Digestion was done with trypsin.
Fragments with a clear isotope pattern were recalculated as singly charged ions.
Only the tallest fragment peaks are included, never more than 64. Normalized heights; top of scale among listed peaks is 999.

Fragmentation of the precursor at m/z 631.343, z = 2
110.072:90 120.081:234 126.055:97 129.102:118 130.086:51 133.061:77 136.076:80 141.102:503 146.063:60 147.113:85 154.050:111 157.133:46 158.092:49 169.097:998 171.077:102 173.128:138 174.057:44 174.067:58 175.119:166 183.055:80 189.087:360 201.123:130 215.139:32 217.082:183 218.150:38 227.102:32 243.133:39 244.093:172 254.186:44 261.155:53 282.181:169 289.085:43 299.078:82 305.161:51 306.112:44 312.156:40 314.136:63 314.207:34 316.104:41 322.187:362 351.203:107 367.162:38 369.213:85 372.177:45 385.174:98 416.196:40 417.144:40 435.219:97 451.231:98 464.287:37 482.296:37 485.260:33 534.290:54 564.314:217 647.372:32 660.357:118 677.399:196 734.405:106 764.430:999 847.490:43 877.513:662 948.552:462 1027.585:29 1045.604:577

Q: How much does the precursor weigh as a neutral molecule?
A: 1260.671 Da, where the mass equals 2 times (m/z − 1.00728).

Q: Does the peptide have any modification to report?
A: No, none.

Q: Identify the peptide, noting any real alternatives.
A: SEPAISLIEFR - 99%

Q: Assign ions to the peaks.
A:
175.119  y1
322.187  y2
451.231  y3
564.314  y4
677.399  y5
764.430  y6
877.513  y7
948.552  y8
1045.604  y9
217.082  b2
314.136  b3
385.174  b4
158.092  y1-NH3
305.161  y2-NH3
1027.585  y9-H2O
367.162  b4-H2O
189.087  a2
141.102  int. PA-CO
169.097  int. PA
173.128  int. IS-CO
201.123  int. IS
215.139  int. IE-CO
227.102  int. EP
243.133  int. IE
282.181  int. PAI
314.207  int. ISL
369.213  int. PAIS
482.296  int. PAISL
120.081  F immonium

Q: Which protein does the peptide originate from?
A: SFRICE_017943 (SFRICE_017943, A0A2H1VYR3, Spodoptera frugiperda), residues 1861 to 1871; number of other genes with the same peptide: 1.